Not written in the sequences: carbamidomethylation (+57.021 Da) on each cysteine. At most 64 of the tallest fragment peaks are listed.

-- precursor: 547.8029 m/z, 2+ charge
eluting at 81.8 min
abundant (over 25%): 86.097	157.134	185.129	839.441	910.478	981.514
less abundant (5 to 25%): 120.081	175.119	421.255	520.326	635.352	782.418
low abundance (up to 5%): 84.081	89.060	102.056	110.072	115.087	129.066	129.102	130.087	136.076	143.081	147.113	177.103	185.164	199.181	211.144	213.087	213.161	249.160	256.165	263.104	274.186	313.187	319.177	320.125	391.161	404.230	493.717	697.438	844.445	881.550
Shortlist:
* IAAGFDVFVR: firm, 99%
Elemental formula: C52H79N13O13 | Calculated mass: 1093.5920 Da | Mass error: -0.7 ppm | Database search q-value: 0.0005 | From protein: Outer membrane protein assembly factor BamA (bamA, A0ABX6EGE8) | Protein positions: 419-428 | Observed mass: 1093.591 Da
Annotation: 86.097: imm L/I; 115.087: internal-AA-CO; 120.081: imm F; 129.066: internal-AG; 143.081: internal-AA; 157.134: a2; 175.119: y1; 185.129: b2; 256.165: b3; 263.104: internal-FD; 274.186: y2; 313.187: b4; 320.125: internal-GFD; 391.161: internal-AGFD; 404.230: y3-NH3; 421.255: y3; 520.326: y4; 635.352: y5; 782.418: y6; 839.441: y7; 910.478: y8; 981.514: y9

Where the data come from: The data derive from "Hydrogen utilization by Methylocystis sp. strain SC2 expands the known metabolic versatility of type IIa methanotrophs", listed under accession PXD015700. The sample under study is from Methylocystis hydrogenophila. Sample details: strain: SC2; material: cells. The peptides result from digestion with trypsin. Data acquired on Q Exactive.